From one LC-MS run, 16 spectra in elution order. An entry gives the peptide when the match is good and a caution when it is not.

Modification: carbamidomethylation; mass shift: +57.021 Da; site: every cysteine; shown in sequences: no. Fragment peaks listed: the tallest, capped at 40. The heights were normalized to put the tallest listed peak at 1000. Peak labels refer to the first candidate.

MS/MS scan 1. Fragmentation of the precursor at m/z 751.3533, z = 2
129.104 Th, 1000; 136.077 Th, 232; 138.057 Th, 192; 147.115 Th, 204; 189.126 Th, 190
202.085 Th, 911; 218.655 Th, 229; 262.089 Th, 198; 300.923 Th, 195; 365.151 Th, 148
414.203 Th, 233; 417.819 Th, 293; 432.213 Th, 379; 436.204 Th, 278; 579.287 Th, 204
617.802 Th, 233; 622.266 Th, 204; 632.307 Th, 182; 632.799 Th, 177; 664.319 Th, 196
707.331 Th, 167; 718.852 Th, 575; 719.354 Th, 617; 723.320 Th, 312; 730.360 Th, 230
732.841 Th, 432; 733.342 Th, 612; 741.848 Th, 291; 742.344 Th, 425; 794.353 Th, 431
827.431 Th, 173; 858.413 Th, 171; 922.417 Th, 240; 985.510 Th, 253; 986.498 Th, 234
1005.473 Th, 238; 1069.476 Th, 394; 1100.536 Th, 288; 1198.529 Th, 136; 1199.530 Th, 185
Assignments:
| m/z | ion |
|---|---|
| 719.354 | prec-CH4SO++ 13C |
| 718.852 | prec-CH4SO++ |
| 794.353 | y7 |
| 742.344 | prec-NH3++ |
| 1069.476 | y9 |
| 432.213 | b4 |
| 723.320 | y6 |
| 741.848 | prec-H2O++ |
| 436.204 | y3 |
| 922.417 | y8 |
| 414.203 | b4-H2O |
| 730.360 | y7-CH4SO |
| 579.287 | b5 |
| 622.266 | y5 |
| 1199.530 | y10 13C |
| 858.413 | y8-CH4SO |
| 707.331 | b6 |
| 1198.529 | y10 |
Proposed sequence: SSKEFQATADNM[Oxidation]R with an M+1 precursor (high, 99%)
Mods: oxidation on M12 | Precursor neutral mass: 1500.692 Da (M+1 peak)

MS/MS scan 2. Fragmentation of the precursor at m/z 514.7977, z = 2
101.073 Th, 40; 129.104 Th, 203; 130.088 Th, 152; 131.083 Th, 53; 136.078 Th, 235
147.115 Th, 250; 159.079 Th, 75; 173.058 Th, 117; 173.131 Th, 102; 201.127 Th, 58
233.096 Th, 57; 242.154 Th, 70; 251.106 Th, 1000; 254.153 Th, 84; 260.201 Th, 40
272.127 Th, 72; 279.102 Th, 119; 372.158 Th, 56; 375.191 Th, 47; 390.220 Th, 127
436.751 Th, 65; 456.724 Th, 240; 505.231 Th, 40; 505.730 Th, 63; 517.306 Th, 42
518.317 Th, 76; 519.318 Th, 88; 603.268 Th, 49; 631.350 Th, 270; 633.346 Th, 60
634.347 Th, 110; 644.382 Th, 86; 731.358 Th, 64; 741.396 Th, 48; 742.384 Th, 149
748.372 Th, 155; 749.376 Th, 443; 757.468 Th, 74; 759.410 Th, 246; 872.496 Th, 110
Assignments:
| m/z | ion |
|---|---|
| 147.115 | y1 |
| 129.104 | y1-H2O |
| 130.088 | y1-NH3 |
| 173.058 | b1 |
| 644.382 | y6 |
| 757.468 | y7 |
| 272.127 | b2 |
| 201.127 | y2-NH3 |
Proposed sequence: [Carbamyl]-EVLSNKPAK (low, 40%)
Precursor neutral mass: 1027.581 Da

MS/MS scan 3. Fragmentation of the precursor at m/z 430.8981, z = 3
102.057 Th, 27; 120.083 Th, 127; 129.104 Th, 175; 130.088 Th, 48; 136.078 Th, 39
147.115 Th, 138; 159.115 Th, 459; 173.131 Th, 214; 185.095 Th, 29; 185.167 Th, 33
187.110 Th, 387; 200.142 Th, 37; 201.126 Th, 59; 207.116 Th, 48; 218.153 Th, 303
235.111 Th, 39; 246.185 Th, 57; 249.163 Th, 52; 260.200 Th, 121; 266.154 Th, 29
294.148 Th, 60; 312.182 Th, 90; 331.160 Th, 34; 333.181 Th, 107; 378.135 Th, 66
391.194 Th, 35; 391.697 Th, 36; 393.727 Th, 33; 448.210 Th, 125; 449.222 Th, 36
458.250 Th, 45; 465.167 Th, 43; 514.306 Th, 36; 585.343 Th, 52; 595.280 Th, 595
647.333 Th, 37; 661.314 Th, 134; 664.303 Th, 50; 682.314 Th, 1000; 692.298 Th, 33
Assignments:
| m/z | ion |
|---|---|
| 147.115 | y1 |
| 260.200 | y2 |
| 130.088 | y1-NH3 |
| 458.250 | y8-H2O++ |
| 449.222 | b8-H2O++ |
| 393.727 | y7-H2O++ |
| 102.057 | a1 |
Proposed sequence: ENLEETKADLK with an M+1 precursor (very low, 20%); FSRRCHDLAK with an M+1 precursor (very low, 10%)
The fragments do not clearly separate these candidates.
Precursor neutral mass: 1289.672 Da (M+1 peak)

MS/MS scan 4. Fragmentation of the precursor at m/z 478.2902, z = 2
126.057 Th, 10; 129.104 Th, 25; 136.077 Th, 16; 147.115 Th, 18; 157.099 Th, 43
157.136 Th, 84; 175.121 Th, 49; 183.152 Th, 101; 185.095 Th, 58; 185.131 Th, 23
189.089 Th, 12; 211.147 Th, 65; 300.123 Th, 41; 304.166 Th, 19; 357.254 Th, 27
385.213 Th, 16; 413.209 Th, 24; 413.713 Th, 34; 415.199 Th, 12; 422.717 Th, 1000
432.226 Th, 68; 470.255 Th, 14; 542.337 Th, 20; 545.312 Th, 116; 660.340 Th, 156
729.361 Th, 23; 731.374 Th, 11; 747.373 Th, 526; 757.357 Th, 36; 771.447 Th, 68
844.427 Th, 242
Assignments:
| m/z | ion |
|---|---|
| 157.136 | a2 |
| 771.447 | y7 |
| 357.254 | y3 |
| 129.104 | y1-H2O |
| 185.131 | b2 |
| 542.337 | y5 |
| 147.115 | y1 |
Proposed sequence: AITQNAPLK (medium, 70%)
Precursor neutral mass: 954.566 Da

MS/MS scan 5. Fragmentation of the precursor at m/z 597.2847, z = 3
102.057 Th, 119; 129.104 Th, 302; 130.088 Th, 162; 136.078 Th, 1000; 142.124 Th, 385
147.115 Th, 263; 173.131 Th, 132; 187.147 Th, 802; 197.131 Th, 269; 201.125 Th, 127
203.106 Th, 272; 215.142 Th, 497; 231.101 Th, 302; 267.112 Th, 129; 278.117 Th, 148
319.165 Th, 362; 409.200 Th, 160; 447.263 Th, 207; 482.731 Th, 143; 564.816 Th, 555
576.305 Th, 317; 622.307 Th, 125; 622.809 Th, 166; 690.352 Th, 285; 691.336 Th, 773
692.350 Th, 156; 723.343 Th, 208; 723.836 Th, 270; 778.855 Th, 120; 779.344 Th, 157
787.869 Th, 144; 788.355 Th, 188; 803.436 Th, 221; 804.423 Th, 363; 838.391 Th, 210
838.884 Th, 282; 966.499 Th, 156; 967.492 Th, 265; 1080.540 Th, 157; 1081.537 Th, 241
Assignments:
| m/z | ion |
|---|---|
| 136.078 | imm. Y |
| 187.147 | a2 |
| 691.336 | y6 |
| 215.142 | b2 |
| 804.423 | y7 |
| 319.165 | y3 |
| 576.305 | y5 |
| 231.101 | int. TE |
| 129.104 | y1-H2O |
| 838.884 | y14++ |
| 203.106 | int. TE-CO |
| 723.836 | y12++ |
| 197.131 | b2-H2O |
| 967.492 | y8 |
| 147.115 | y1 |
| 1081.537 | y9 |
| 447.263 | y4 |
| 788.355 | y13++ |
| 622.809 | y10++ |
| 130.088 | y1-NH3 |
| 779.344 | y13-H2O++ |
| 278.117 | int. YN |
| 102.057 | imm. E |
Proposed sequence: ITESDYNYIN[Deamidated]EKGDK (fairly high, 85%); ITESDYN[Deamidated]YINEKGDK (very low, 15%)
Too few site-determining ions to place the modification firmly.
Mods: deamidation on N10 | Protein: Extracellular electron transfer flavoprotein PplA (pplA, A0AAW9K6Z1) | Precursor neutral mass: 1788.832 Da

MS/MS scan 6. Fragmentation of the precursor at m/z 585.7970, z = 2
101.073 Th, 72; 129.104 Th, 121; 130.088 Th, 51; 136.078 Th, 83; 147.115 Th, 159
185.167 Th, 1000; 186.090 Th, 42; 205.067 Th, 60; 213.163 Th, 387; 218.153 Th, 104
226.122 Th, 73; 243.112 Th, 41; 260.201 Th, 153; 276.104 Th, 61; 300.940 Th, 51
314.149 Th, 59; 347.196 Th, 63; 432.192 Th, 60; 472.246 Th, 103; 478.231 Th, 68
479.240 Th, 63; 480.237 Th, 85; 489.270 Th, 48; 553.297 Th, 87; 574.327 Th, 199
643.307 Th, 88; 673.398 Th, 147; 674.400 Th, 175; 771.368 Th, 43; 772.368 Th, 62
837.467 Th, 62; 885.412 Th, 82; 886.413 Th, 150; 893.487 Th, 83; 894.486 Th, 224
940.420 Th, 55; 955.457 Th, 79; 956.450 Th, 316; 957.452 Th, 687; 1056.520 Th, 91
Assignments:
| m/z | ion |
|---|---|
| 894.486 | y9 13C |
| 574.327 | y6 |
| 674.400 | y7 13C |
| 147.115 | y1 |
| 260.201 | y2 |
| 673.398 | y7 |
| 129.104 | y1-H2O |
| 136.078 | imm. Y |
| 893.487 | y9 |
| 101.073 | a2 |
| 276.104 | b3 |
| 432.192 | b5-CH4SO |
| 130.088 | y1-NH3 |
Proposed sequence: AGM[Oxidation]GYVGAADLK with an M+2 precursor (fairly high, 90%)
Mods: oxidation on M3 | Precursor neutral mass: 1169.579 Da (M+2 peak)

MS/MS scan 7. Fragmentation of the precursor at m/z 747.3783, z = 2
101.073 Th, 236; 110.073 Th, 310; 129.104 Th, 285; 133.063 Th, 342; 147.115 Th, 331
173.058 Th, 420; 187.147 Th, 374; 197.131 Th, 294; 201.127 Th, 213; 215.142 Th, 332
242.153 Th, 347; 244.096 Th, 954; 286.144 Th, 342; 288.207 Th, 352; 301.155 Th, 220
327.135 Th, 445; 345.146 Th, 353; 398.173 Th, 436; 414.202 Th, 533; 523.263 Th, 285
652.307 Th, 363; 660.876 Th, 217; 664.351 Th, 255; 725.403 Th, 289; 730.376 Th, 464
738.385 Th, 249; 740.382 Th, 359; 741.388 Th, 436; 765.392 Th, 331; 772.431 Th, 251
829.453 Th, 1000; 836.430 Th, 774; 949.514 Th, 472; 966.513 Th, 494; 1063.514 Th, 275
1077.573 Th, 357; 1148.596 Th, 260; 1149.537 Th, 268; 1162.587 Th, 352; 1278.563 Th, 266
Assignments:
| m/z | ion |
|---|---|
| 244.096 | b2 |
| 836.430 | y8 |
| 949.514 | y9 |
| 327.135 | b3-H2O |
| 398.173 | b4-H2O |
| 652.307 | y6 |
| 1077.573 | y10 |
| 345.146 | b3 |
| 147.115 | y1 |
| 765.392 | y7 |
| 129.104 | y1-H2O |
| 523.263 | y5 |
| 772.431 | y8-CH4SO |
| 101.073 | imm. Q |
| 301.155 | int. QTA |
Proposed sequence: DQTAQIALETM[Oxidation]AGK with an M+1 precursor (high, 99%)
Mods: oxidation on M11 | Precursor neutral mass: 1492.742 Da (M+1 peak)

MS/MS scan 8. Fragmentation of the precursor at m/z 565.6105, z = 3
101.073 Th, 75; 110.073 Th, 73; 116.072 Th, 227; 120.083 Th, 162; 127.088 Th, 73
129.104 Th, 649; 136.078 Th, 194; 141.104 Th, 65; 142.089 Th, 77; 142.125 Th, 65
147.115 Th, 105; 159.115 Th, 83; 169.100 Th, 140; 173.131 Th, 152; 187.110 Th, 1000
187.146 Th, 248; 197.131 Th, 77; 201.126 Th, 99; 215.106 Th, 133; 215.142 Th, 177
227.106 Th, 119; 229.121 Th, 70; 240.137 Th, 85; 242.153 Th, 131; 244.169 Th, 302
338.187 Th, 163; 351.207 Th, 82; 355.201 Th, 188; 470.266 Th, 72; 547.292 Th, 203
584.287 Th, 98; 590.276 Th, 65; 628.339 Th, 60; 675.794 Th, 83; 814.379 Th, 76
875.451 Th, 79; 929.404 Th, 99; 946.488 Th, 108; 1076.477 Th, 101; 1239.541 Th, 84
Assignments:
| m/z | ion |
|---|---|
| 187.110 | b2 |
| 136.078 | imm. Y |
| 338.187 | y2 |
| 169.100 | b2-H2O |
| 946.488 | y8 |
| 240.137 | b3-H2O |
| 159.115 | a2 |
| 875.451 | y7 |
| 110.073 | imm. H |
| 590.276 | y4 |
Proposed sequence: VSAEDM[Oxidation]VASVVHDYR with an M+1 precursor (fairly high, 90%)
Mods: oxidation on M6 | Protein: Dps family protein (RAK27_03000, A0AAW9K5L5) | Precursor neutral mass: 1693.810 Da (M+1 peak)

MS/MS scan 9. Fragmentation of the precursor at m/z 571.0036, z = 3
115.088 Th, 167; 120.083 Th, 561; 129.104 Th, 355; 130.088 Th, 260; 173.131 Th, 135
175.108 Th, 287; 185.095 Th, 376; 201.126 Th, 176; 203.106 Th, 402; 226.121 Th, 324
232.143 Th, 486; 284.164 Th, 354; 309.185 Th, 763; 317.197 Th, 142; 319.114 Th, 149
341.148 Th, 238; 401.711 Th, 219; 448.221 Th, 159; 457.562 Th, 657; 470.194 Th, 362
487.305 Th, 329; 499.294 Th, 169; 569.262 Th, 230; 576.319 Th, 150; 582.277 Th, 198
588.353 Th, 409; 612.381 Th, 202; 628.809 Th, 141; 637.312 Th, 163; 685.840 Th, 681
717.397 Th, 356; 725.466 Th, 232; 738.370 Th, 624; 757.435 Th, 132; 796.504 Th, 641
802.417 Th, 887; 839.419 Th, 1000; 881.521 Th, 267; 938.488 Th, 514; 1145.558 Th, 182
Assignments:
| m/z | ion |
|---|---|
| 588.353 | y6 |
| 717.397 | y7 |
| 487.305 | y5 |
| 881.521 | b9 |
| 317.197 | y3 |
Proposed sequence: LGPTVKN[Deamidated]GIIETGLAAR (medium, 75%)
Precursor neutral mass: 1709.989 Da

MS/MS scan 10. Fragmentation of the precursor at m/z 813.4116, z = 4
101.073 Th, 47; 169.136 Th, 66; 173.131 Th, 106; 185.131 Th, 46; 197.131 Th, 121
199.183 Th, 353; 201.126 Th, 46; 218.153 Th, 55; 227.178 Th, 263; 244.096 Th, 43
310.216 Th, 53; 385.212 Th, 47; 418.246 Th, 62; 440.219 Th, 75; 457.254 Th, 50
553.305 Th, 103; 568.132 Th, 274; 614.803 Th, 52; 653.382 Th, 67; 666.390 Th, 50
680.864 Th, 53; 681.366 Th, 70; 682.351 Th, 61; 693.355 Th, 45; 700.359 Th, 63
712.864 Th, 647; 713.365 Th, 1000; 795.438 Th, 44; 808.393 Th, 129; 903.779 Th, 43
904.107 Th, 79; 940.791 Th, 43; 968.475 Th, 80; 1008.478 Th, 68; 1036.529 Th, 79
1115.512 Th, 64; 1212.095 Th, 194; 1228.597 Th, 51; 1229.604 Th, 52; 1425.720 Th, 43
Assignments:
| m/z | ion |
|---|---|
| 199.183 | a2 |
| 227.178 | b2 |
| 1212.095 | y21++ |
| 808.393 | y21+++ |
| 968.475 | b26+++ |
| 904.107 | y24+++ 13C |
| 681.366 | b7-H2O |
| 1008.478 | y27+++ |
| 682.351 | b7-NH3 |
| 218.153 | y2 |
| 101.073 | imm. Q |
| 201.126 | y2-NH3 |
| 903.779 | y24+++ |
Proposed sequence: ILADQTGQPIEVIEKDTDRDNFMSADEAK with an M+1 precursor (low, 55%)
Precursor neutral mass: 3249.617 Da (M+1 peak)

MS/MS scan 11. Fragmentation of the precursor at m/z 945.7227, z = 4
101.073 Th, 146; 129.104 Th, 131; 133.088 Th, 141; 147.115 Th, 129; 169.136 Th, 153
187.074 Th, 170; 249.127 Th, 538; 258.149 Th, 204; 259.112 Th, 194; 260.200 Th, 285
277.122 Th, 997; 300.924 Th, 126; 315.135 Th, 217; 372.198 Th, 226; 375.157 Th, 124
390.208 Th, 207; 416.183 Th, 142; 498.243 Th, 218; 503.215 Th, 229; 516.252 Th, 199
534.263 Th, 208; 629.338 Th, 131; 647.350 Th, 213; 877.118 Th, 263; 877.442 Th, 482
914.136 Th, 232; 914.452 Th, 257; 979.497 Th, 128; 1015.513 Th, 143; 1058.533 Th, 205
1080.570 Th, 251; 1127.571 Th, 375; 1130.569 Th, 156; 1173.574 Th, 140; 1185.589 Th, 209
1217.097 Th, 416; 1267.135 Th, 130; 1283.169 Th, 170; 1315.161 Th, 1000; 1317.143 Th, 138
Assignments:
| m/z | ion |
|---|---|
| 1315.161 | y23++ |
| 277.122 | b2 |
| 249.127 | a2 |
| 1217.097 | y21++ |
| 260.200 | y2 |
| 372.198 | b3-H2O |
| 315.135 | int. GEQ |
| 647.350 | b6 |
| 534.263 | b5 |
| 390.208 | b3 |
| 1058.533 | y18++ |
| 258.149 | int. ISG |
| 516.252 | b5-H2O |
| 259.112 | b2-H2O |
| 187.074 | int. GE |
| 101.073 | imm. Q |
| 416.183 | int. TGEQ |
| 1173.574 | y20++ |
| 129.104 | y1-H2O |
| 629.338 | b6-H2O |
| 147.115 | y1 |
| 979.497 | y16++ |
| 375.157 | int. STGE |
Proposed sequence: EFISGLSTGEQPVSTESAYISHQLCHQIVM[Oxidation]GDIK with an M+2 precursor (fairly high, 90%)
Mods: oxidation on M30 | Protein: Gfo/Idh/MocA family oxidoreductase (RAK27_11270, A0AAW9K3D4) | Precursor neutral mass: 3778.862 Da (M+2 peak)

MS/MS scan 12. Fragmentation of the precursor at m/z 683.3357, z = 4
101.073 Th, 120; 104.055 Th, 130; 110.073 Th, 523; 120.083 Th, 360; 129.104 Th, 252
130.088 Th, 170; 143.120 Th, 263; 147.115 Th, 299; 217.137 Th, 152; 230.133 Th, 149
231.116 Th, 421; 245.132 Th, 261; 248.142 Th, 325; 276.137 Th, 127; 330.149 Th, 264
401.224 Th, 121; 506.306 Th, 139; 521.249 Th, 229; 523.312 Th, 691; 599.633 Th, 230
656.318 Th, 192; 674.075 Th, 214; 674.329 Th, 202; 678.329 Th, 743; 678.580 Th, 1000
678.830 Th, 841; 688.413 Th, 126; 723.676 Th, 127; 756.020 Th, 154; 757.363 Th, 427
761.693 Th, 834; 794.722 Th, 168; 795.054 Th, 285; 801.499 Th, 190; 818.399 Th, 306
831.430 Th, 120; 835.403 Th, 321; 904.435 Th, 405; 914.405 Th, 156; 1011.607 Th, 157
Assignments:
| m/z | ion |
|---|---|
| 678.580 | prec-NH3++++ |
| 678.830 | prec-NH3++++ 13C |
| 761.693 | y19+++ |
| 678.329 | prec-H2O++++ |
| 110.073 | imm. H |
| 757.363 | y7 |
| 904.435 | y8 |
| 120.083 | imm. F |
| 248.142 | a2 |
| 835.403 | b14-H2O++ |
| 818.399 | y21+++ |
| 147.115 | y1 |
| 795.054 | y20+++ 13C |
| 330.149 | b3-NH3 |
| 129.104 | y1-H2O |
| 599.633 | y15+++ |
| 521.249 | y9++ |
| 656.318 | y6 |
| 130.088 | y1-NH3 |
| 794.722 | y20+++ |
| 914.405 | b8-H2O |
| 104.055 | imm. M |
| 723.676 | y18+++ |
| 276.137 | b2 |
| 101.073 | a1 |
Proposed sequence: QFAVNEQDVREEIEHFTGYGTMK with an M+2 precursor (fairly high, 90%)
Mods: none | Protein: ATP-dependent Clp protease ATP-binding subunit (RAK27_12115, A0AAW9JXQ5) | Precursor neutral mass: 2729.314 Da (M+2 peak)

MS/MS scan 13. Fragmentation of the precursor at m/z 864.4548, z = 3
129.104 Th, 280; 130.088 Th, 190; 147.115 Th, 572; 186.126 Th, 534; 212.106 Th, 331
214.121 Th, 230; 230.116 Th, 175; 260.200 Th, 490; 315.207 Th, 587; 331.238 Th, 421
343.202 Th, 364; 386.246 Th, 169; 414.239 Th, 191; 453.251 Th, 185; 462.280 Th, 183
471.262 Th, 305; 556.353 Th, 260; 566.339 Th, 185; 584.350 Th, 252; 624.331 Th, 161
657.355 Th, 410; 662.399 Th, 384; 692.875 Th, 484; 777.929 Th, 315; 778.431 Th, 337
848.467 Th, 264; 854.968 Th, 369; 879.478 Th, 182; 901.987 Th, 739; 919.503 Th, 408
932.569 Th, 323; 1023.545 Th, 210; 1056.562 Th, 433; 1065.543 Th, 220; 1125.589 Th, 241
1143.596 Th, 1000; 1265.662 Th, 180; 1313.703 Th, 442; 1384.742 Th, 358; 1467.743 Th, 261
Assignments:
| m/z | ion |
|---|---|
| 901.987 | y16++ |
| 186.126 | a2 |
| 932.569 | y8 |
| 1125.589 | y21++ |
| 214.121 | b2 |
| 1023.545 | y19++ |
Proposed sequence: NVQGFGSVPEN[Deamidated]GKTGWPTIYGLIR (low, 50%)
Precursor neutral mass: 2590.343 Da

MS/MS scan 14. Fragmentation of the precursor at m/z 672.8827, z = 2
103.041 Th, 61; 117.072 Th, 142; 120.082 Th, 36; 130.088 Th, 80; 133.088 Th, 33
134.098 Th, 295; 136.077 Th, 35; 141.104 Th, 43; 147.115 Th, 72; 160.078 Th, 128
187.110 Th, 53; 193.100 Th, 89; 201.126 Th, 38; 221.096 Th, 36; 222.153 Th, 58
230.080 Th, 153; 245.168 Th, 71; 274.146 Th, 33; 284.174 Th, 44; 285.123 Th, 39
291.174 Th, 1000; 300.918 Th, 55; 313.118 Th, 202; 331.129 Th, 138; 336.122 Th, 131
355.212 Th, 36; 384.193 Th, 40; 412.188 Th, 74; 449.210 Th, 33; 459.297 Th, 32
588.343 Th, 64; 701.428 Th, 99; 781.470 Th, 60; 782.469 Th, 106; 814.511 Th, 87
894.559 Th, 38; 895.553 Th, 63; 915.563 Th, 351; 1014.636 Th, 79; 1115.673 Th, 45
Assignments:
| m/z | ion |
|---|---|
| 915.563 | y8 |
| 313.118 | b3-H2O |
| 230.080 | b2 |
| 331.129 | b3 |
| 701.428 | y6 |
| 814.511 | y7 |
| 130.088 | y1-NH3 |
| 1014.636 | y9 |
| 412.188 | b4-H2O |
| 147.115 | y1 |
| 588.343 | y5 |
| 1115.673 | y10 |
| 459.297 | y4 |
Proposed sequence: NN[Deamidated]TVTLLEQAIK (low, 55%); N[Deamidated]NTVTLLEQAIK (low, 45%)
Too few site-determining ions to place the modification firmly.
Protein: RNA polymerase sigma factor SigA (rpoD, A0AAW9JNF9) | Precursor neutral mass: 1343.751 Da

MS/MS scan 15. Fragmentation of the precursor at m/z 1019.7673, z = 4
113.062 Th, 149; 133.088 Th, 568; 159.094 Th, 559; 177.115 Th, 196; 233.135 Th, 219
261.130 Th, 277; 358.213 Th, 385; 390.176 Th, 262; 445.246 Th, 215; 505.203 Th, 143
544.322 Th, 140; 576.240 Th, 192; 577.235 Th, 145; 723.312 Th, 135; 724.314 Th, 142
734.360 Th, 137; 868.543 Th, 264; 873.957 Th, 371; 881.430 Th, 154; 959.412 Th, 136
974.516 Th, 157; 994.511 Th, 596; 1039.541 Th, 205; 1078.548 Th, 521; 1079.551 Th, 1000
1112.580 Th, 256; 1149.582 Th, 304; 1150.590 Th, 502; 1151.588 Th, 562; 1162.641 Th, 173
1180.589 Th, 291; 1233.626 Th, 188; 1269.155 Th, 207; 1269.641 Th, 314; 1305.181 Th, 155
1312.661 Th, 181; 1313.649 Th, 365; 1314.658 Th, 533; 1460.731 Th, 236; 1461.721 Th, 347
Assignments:
| m/z | ion |
|---|---|
| 994.511 | b8 |
| 159.094 | imm. W |
| 358.213 | y4 |
| 1180.589 | b9 |
| 1112.580 | y22++ |
| 445.246 | y5 |
| 1269.155 | y25++ |
| 1233.626 | y24++ |
| 974.516 | y20++ |
| 881.430 | b7 |
| 734.360 | b6 |
Proposed sequence: SIFRDDFLWGGATAANQFEGAYLEDGKGLTIADVSPGGK with an M+2 precursor (low, 55%)
Precursor neutral mass: 4075.040 Da (M+2 peak)

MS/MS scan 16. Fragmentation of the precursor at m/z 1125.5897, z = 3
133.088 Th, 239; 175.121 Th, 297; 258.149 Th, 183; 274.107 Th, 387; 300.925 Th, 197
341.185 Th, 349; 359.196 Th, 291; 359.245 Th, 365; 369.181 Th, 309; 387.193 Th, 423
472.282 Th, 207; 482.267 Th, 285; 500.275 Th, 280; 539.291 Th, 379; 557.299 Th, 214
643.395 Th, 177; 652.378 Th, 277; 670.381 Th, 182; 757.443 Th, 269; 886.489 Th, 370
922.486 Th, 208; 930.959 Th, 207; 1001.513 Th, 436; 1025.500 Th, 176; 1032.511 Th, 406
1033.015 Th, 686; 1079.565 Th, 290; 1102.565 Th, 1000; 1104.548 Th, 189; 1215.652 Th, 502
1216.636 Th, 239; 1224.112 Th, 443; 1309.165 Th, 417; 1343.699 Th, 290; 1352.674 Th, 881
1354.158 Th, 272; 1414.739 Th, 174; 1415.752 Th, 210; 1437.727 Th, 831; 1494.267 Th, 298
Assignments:
| m/z | ion |
|---|---|
| 1102.565 | y10 |
| 1352.674 | y25++ |
| 1437.727 | y27++ |
| 1215.652 | y11 |
| 1224.112 | y22++ |
| 1001.513 | y9 |
| 387.193 | b4 |
| 1309.165 | y24++ |
| 274.107 | b3 |
| 539.291 | b6-H2O |
| 886.489 | y8 |
| 359.245 | y3 |
| 369.181 | b4-H2O |
| 1494.267 | y28++ |
| 175.121 | y1 |
| 359.196 | a4 |
| 1343.699 | y12 |
| 1079.565 | y19++ |
| 482.267 | b5-H2O |
| 500.275 | b5 |
| 652.378 | b7-H2O |
| 757.443 | y7 |
| 1216.636 | b13 |
| 557.299 | b6 |
| 1415.752 | y13 13C |
| 930.959 | b18++ |
| 472.282 | a5 |
| 258.149 | int. SGL |
| 670.381 | b7 |
| 643.395 | y6 |
| 1414.739 | y13 |
Proposed sequence: ESGLLGLSGISSDMRDLEVAQLTDENANVALR with an M+1 precursor (high, 99%)
Mods: none | Protein: Acetate kinase (ackA, A0AAW9K028) | Precursor neutral mass: 3373.747 Da (M+1 peak)

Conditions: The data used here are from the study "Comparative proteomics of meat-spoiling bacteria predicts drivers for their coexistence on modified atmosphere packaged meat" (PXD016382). Proteins were proteolysed with trypsin. Tandem mass spectra were obtained on Q Exactive HF-X by means of HCD fragmentation.